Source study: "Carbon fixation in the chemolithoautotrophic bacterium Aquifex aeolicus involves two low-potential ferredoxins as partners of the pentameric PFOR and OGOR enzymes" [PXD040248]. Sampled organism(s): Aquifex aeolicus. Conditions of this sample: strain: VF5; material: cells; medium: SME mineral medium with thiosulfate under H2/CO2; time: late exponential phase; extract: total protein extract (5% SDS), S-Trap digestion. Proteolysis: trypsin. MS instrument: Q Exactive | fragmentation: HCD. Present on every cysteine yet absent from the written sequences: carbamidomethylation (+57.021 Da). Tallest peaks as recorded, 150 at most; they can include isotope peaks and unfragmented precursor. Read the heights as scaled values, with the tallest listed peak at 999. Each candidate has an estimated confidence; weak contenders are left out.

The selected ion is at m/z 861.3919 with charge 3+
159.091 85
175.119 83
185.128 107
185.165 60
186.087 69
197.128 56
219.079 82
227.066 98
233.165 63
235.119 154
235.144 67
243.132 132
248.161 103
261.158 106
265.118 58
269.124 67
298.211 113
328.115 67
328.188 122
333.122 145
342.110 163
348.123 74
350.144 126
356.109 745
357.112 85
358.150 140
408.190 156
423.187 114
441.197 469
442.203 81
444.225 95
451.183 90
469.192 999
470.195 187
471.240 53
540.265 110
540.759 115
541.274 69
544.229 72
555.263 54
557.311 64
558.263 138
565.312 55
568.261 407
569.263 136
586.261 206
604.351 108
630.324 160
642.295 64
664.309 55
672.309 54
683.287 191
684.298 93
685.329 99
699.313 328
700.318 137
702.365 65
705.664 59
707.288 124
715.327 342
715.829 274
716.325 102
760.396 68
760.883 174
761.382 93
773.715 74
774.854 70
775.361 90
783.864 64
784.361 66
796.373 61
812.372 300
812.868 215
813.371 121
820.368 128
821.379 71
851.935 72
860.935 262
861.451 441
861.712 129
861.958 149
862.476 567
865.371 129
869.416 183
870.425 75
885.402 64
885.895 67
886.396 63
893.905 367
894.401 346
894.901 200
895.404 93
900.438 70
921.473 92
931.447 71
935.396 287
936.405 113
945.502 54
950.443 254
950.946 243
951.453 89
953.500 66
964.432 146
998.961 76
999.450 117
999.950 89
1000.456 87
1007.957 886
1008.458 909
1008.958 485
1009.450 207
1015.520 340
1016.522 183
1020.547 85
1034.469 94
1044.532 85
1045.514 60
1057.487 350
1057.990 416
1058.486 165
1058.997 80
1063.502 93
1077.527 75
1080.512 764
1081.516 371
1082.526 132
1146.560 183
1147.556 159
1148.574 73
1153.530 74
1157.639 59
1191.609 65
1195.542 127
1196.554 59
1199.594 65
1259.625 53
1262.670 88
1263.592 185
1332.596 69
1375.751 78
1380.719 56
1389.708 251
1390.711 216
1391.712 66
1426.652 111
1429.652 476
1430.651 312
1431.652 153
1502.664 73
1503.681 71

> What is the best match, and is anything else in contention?
1) (pyro)-QDELVDLYGHPHDPNGIGSFCTK | secure

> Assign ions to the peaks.
b2 227.066; int HP 235.119; int EL 243.132; y2 248.161; y4-H2O++ 269.124; a3 328.115; int LVD 328.188; int PHD 350.144; b3 356.109; b3 M+1 357.112; int YGH 358.150; y3 408.190; a4 441.197; a4 M+1 442.203; b4-H2O 451.183; b4 469.192; b4 M+1 470.195; a5 540.265; y10++ 540.759; a5 M+1 541.274; y4 555.263; b5 568.261; b5 M+1 569.263; y5 642.295; b6 683.287; y6 699.313; y6 M+1 700.318; y13++ 715.327; y13++ M+1 715.829; y13++ M+2 716.325; y14-H2O++ 774.854; y14-H2O++ M+1 775.361; y14++ 783.864; y14++ M+1 784.361; b7 796.373; y15++ 812.372; y15++ M+1 812.868; y15++ M+2 813.371; y8 869.416; y8 M+1 870.425; y16++ 893.905; y16++ M+1 894.401; y16++ M+2 894.901; y16++ M+3 895.404; y17++ 950.443; y17++ M+1 950.946; y17++ M+2 951.453; y18-H2O++ 998.961; y18-NH3++ 999.450; y18-NH3++ M+1 999.950; y18-NH3++ M+2 1000.456; y18++ 1007.957; y18++ M+1 1008.458; y18++ M+2 1008.958; y19++ 1057.487; y19++ M+1 1057.990; y19++ M+2 1058.486; y19++ M+3 1058.997; y10 1080.512; y10 M+1 1081.516; y10 M+2 1082.526; y11 1195.542; y11 M+1 1196.554; y12 1332.596; y13 1429.652; y13 M+1 1430.651; y13 M+2 1431.652; b13 1502.664

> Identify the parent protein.
4Fe-4S Mo/W bis-MGD-type domain-containing protein (aq_116, O66518), residues 38 to 60.